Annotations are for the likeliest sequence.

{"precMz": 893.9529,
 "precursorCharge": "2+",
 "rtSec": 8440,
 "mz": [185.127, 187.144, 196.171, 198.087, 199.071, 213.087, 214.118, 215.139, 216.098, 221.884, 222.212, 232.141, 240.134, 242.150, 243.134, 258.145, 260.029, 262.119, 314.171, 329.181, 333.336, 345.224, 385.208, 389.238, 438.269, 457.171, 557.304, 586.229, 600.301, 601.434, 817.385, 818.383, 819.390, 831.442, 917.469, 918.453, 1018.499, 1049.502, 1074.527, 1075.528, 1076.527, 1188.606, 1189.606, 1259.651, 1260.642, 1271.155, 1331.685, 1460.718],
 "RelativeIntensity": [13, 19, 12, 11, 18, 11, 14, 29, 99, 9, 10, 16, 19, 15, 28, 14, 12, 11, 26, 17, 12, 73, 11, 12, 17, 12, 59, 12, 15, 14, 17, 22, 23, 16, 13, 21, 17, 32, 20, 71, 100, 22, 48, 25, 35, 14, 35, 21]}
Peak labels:
232.141 → y2 +GR
345.224 → y3 +L
557.304 → y5 +PD
817.385 → y7 +ME
1074.527 → y10 +GTV
216.098 → b2 +SQ
329.181 → b3 +I
600.301 → b6 +EAA
198.087 → b2-H2O
199.071 → b2-NH3
240.134 → internal-GTV-H2O
242.150 → internal-ALG
258.145 → internal-GTV
314.171 → internal-IEA
385.208 → internal-IEAA
Proposed peptides: {"SQIEAALGTVMEPDLGR": "99%"}
Elemental formula: C75H127N21O27S | Share of listed intensity explained: 36% | Bond coverage: 8 of 16 | Protein: Iron-sulfur cluster carrier protein (CT1785, Q8KBK2) | Protein's organism: Chlorobaculum tepidum | Measured neutral mass: 1785.891 Da

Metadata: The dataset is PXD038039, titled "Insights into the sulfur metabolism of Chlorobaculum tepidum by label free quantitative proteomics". In terms of species, the sample is from Chlorobaculum tepidum TLS. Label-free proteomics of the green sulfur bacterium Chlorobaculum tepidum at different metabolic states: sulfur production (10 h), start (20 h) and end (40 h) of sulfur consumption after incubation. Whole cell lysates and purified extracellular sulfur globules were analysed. Conditions of this sample: material: whole cell lysate; time: 20 hours post incubation. The digesting enzyme was trypsin. The fragmentation method was HCD.